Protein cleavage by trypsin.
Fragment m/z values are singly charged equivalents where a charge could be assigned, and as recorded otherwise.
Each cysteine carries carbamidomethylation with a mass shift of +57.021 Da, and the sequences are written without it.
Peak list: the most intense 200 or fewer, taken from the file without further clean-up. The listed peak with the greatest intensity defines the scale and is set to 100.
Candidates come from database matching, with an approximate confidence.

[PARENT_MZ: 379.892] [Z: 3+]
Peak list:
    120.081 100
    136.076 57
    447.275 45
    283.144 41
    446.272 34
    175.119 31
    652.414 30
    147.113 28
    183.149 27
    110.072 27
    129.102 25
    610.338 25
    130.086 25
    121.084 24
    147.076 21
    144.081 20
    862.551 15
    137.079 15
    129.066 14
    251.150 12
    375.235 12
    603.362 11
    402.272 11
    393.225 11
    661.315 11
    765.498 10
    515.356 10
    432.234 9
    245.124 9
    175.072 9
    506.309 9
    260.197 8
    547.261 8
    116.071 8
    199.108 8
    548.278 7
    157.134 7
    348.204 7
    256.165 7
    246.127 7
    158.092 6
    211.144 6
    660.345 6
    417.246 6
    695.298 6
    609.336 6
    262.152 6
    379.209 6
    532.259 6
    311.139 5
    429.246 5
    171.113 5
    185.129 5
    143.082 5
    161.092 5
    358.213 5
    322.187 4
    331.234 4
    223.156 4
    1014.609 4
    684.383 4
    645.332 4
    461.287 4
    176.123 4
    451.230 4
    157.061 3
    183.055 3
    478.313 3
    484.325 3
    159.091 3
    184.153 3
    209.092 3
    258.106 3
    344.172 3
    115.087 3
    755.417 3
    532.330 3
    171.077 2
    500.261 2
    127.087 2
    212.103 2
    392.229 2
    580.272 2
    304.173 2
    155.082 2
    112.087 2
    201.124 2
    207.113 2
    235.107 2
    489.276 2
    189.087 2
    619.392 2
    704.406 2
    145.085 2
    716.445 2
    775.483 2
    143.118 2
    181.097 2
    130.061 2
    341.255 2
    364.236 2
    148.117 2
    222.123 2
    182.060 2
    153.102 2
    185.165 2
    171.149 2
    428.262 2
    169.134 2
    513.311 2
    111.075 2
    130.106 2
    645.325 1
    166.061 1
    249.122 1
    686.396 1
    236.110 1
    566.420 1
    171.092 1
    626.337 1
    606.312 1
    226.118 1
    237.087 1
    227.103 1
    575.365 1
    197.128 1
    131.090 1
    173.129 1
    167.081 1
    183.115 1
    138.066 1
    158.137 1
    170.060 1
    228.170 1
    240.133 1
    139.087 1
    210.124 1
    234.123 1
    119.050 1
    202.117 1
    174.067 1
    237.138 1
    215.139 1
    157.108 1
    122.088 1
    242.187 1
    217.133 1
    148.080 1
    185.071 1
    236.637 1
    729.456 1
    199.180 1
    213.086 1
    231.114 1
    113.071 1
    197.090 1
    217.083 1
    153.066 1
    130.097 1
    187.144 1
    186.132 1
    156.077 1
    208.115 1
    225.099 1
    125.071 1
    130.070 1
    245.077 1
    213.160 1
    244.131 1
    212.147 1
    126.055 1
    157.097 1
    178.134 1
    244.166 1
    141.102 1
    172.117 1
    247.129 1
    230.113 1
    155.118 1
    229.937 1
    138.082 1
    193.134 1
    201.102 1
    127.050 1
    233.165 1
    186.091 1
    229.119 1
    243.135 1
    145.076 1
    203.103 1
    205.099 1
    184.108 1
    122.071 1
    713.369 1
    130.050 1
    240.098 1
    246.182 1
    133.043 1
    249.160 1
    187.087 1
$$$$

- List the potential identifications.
  SSTPLHLAAIK (confidence 99%)

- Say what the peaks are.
  110.072 [H immonium]; 111.075 [H immonium isotope]; 129.102 [y1-H2O]; 130.086 [y1-NH3]; 131.090 [y1-NH3 isotope]; 147.076 [a2]; 147.113 [y1]; 148.080 [a2 isotope]; 148.117 [y1 isotope]; 157.061 [b2-H2O]; 175.072 [b2]; 242.187 [y2-H2O]; 256.165 [int(LAA)]; 258.106 [b3-H2O]; 260.197 [y2]; 322.187 [int(HLA)]; 331.234 [y3]; 348.204 [int(PLH)]; 364.236 [int(LHL)]; 393.225 [int(HLAA)]; 402.272 [y4]; 461.287 [int(PLHL)]; 515.356 [y5]; 603.362 [int(PLHLAA)]; 652.414 [y6]; 765.498 [y7]; 862.551 [y8]

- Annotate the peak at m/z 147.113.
  The peak at m/z 147.113 is y1: the last residue (K), charge 1+.

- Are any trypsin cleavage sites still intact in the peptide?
  Count: 0.

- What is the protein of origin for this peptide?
  Transient receptor potential channel pyrexia isoform X1 (LOC118277466, A0A9R0DGQ1, Spodoptera frugiperda), residues 600 to 610; the same sequence is also encoded elsewhere (other genes: 1).